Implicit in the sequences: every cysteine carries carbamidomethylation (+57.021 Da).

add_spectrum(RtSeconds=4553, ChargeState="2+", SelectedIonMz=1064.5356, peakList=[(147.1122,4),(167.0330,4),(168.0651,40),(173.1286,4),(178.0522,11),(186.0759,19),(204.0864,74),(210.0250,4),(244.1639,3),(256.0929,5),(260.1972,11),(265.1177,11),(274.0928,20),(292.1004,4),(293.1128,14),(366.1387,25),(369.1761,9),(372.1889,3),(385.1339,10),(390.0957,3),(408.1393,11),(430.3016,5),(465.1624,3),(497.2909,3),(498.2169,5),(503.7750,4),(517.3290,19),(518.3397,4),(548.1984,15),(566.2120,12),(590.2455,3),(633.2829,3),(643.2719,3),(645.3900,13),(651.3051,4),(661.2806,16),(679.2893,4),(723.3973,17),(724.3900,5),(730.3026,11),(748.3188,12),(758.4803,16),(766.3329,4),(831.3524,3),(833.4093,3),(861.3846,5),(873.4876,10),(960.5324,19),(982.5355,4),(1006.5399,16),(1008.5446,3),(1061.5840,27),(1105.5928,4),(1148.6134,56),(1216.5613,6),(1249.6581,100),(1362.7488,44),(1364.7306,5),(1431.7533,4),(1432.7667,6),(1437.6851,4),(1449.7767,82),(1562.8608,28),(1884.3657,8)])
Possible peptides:
1. YEDGTLSLTSTSDLQSGIIK | confident, 99%
Modified residues: none
Molecular formula: C91H150N22O36
Monoisotopic mass: 2127.0583 Da
Precursor mass error: -0.8 ppm
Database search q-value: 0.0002
Protein match: Apolipoprotein B-100 (APOB, P04114)
Location: 1537-1556
Organism: Homo sapiens
Observed mass: 2127.057 Da
Order not shown by the fragments: Y1-E2, G17-I18
Labelled peaks: y12 1249.6581, y14 1449.7767, y11 1148.6134, y13 1362.7488, y15 1562.8608, y10 1061.5840, y5 517.3290, y9 960.5324, y7 758.4803, b6-H2O 661.2806, b5-H2O 548.1984, b2 293.1128, y6 645.3900, b7-H2O 748.3188, b5 566.2120, b3 408.1393, y2 260.1972, a2 265.1177, y8 873.4876, y14-NH3 1432.7667, y4 430.3016, b8-H2O 861.3846, b6 679.2893, b7 766.3329, y14-H2O 1431.7533, y1 147.1122, b4 465.1624

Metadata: The sample is from Homo sapiens. Experimental condition: material: depleted plasma; time: baseline; treatment: none (pre-treatment); clinical group: axial spondyloarthritis, non-responder. Proteolysis was carried out with trypsin. Instrument = Q Exactive HF.